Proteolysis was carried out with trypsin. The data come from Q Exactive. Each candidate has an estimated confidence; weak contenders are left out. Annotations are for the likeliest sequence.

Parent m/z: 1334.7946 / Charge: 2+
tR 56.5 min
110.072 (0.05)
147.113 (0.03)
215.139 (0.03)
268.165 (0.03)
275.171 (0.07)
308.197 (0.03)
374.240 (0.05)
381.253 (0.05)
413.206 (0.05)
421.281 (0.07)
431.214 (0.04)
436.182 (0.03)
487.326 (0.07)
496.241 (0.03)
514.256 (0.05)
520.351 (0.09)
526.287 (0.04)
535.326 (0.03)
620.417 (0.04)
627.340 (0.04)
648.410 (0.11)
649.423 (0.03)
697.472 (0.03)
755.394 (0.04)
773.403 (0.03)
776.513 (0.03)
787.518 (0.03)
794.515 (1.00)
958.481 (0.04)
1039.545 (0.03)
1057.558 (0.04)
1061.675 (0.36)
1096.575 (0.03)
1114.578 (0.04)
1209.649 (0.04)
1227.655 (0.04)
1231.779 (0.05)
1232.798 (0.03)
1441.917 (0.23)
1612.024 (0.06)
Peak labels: 147.113 (y1+ +K), 275.171 (y3+ +GA), 374.240 (y4+ +V), 487.326 (y5+ +L), 794.515 (y8+ +PPI), 1061.675 (y11+ +PGI), 1231.779 (y13+ +GL), 1441.917 (y15+ +PL), 1612.024 (y17+ +GL), 431.214 (b4+), 773.403 (b7+ +LTQ), 958.481 (b9+ +GQ), 1057.558 (b10+ +V), 1114.578 (b11+ +G), 1227.655 (b12+ +L), 413.206 (b4-H2O+), 526.287 (b5-H2O+), 627.340 (b6-H2O+), 755.394 (b7-H2O+), 1039.545 (b10-H2O+), 1096.575 (b11-H2O+), 1209.649 (b12-H2O+), 215.139 (TL internal), 268.165 (GLP internal), 308.197 (IPP internal), 381.253 (GLPL internal), 421.281 (IPPI internal), 520.351 (PPILV internal), 535.326 (PLGLPG internal)
Peptide call: LSETLTQGQVGLPLGLPGIPPILVGAK (confident)
Modifications: none
Calculated mass: 2667.5575 Da
Error: +6.4 ppm
Share of listed intensity explained: 85%
Bond coverage: 13 of 26
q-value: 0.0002